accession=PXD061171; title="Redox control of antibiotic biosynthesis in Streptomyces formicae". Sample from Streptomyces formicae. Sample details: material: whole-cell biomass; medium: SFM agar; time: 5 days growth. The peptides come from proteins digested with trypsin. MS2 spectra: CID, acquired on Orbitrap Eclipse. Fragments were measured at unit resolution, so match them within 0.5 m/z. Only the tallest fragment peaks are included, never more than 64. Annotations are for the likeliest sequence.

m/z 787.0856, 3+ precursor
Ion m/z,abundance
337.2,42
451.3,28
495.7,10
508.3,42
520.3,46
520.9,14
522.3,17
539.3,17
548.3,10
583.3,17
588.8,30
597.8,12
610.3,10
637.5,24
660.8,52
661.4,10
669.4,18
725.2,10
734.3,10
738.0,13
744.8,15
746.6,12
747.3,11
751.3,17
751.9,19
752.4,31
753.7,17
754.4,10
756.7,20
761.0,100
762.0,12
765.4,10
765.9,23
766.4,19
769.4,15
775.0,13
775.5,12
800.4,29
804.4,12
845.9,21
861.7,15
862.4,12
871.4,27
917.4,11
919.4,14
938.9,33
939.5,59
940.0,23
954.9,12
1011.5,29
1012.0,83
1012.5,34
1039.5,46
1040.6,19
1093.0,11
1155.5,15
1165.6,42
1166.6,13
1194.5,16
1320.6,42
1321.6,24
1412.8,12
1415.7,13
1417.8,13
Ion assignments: 451.3 y1, 508.3 y2, 637.5 y3, 800.4 y4, 871.4 y5, 1039.5 y7, 520.3 y7++, 804.4 b4, 919.4 b5, 610.3 b9++, 1320.6 b10, 660.8 b10++, 1417.8 b11, 744.8 b12++, 862.4 b14++, 954.9 b16++, 769.4 y13-H2O++, 917.4 b15-H2O++, 1040.6 y7 isotope, 1321.6 b10 isotope
Peptide matches: {"(+304.21)-WTLVDAGDGTPAAYEGK(+304.21)": 0.99}
Monoisotopic mass: 2358.2353 Da
Intensity explained: 34%
Backbone bonds with an ion: 10 of 16
Protein: Putative secreted peptidase (KY5_2507c, A0A291Q7P9)
Organism: Streptomyces formicae
Measured neutral mass: 2358.235 Da